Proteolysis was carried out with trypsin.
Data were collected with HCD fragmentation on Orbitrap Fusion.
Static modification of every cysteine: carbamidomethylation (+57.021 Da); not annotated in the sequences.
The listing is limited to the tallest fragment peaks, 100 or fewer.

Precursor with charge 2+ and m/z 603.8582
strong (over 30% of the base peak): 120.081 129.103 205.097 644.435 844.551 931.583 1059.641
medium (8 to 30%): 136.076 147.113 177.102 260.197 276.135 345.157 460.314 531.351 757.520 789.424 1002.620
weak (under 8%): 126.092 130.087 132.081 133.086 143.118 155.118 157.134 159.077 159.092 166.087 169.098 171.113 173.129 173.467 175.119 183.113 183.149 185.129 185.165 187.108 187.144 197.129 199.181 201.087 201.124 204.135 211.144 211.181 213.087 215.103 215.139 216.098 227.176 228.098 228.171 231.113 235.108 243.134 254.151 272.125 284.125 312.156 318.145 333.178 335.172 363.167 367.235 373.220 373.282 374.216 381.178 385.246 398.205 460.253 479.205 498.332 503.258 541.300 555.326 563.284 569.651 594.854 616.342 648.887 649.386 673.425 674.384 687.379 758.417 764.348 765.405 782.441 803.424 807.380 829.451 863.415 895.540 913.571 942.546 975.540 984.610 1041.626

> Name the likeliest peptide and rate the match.
FGASSLLASLLK
Chance of being right: 99%

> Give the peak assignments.
120.081 -> imm. F; 129.103 -> y1-18; 130.087 -> y1-17; 147.113 -> y1; 157.134 -> int(LA-28); 159.077 -> int(AS); 173.129 -> int(SL-28); 177.102 -> a2; 183.113 -> int(SL-18); 185.129 -> int(LA); 199.181 -> int(LL-28); 201.124 -> int(SL); 205.097 -> b2; 216.098 -> int(GAS); 227.176 -> int(LL); 260.197 -> y2; 276.135 -> b3; 335.172 -> a4; 345.157 -> b4-18; 363.167 -> b4; 373.282 -> y3; 385.246 -> int(SLLA); 460.314 -> y4; 531.351 -> y5; 563.284 -> b6; 594.854 -> precursor-18(2+); 644.435 -> y6; 757.520 -> y7; 844.551 -> y8; 913.571 -> y9-18; 931.583 -> y9; 984.610 -> y10-18; 1002.620 -> y10; 1041.626 -> y11-18; 1059.641 -> y11

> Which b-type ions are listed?
b2, b3, b4 and b6.